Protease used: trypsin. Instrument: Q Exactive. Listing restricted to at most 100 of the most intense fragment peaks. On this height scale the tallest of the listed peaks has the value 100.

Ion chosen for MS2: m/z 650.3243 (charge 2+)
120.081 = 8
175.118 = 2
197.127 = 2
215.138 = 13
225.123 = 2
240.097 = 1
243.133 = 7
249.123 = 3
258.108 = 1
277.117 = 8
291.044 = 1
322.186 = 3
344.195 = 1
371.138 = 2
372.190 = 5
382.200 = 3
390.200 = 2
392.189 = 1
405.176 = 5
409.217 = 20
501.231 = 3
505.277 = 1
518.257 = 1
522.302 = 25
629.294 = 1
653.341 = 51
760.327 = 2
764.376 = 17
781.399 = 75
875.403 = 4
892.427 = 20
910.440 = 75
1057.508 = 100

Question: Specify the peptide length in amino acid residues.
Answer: A total of 10 residues.

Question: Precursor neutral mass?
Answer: 1298.634 Da, which is the difference m/z − 1.00728 multiplied by 2.

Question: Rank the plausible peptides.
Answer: {"ELFEQMLSFR": "almost certain, 99%"}

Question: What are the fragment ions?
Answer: 175.118: y1+ | 322.186: y2+ | 409.217: y3+ | 522.302: y4+ | 653.341: y5+ | 781.399: y6+ | 910.440: y7+ | 1057.508: y8+ | 243.133: b2+ | 390.200: b3+ | 392.189: y3-NH3+ | 505.277: y4-NH3+ | 764.376: y6-NH3+ | 382.200: y6-H2O++ | 892.427: y7-H2O+ | 225.123: b2-H2O+ | 372.190: b3-H2O+ | 501.231: b4-H2O+ | 629.294: b5-H2O+ | 760.327: b6-H2O+ | 215.138: a2+ | 240.097: int(EQ-H2O) | 249.123: int(FE-CO) | 258.108: int(EQ) | 277.117: int(FE) | 405.176: int(FEQ) | 518.257: int(LFEQ) | 120.081: imm F

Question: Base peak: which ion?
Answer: The signal at m/z 1057.508 corresponds to y8+, namely the last 8 residues (FEQMLSFR), charge 1+.